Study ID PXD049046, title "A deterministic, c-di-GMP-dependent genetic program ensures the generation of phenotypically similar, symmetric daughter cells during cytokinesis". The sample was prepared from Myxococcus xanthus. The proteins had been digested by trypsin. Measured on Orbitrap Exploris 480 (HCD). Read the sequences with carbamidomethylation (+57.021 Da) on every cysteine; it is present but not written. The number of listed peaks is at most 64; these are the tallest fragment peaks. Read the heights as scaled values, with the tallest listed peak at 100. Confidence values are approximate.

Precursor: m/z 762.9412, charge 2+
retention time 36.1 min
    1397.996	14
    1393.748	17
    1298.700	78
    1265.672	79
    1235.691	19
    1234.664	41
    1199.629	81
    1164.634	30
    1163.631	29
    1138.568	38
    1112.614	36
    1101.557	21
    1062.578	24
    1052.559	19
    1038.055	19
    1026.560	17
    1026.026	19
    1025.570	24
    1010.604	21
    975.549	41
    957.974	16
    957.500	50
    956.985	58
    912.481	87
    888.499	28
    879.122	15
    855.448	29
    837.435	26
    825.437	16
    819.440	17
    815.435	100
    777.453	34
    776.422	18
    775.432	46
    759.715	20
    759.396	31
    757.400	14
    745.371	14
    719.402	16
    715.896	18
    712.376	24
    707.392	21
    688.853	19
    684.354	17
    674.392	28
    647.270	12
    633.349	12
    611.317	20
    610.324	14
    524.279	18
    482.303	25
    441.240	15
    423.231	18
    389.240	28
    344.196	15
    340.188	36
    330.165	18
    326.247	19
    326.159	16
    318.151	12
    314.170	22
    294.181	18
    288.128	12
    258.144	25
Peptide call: IIVSSISLTSMVFK (0.99)
Modifications: none
Calculated monoisotopic mass: 1523.8633 Da
Precursor mass error: +3.0 ppm
Intensity explained: 25%
Cleavages seen: 8 of 13
Residues the ladder does not order: S7-L8, S10-V12, F13-K14
Annotated peaks: 294.181 (y2), 611.317 (y5), 712.376 (y6), 912.481 (y8), 1025.570 (y9), 1112.614 (y10), 1199.629 (y11), 1298.700 (y12), 326.247 (b3), 1393.748 (y13-H2O), 482.303 (b5-H2O), 318.151 (int. SMV)
Likely also present: LAEPELTTPVATSSLTWVLEK, charge 3, m/z 762.41; its peaks: 314.170 (b3), 389.240 (y3), 674.392 (y5), 775.432 (y6), 855.448 (b8), 975.549 (y8), 1062.578 (y9), 1163.631 (y10), 1234.664 (y11)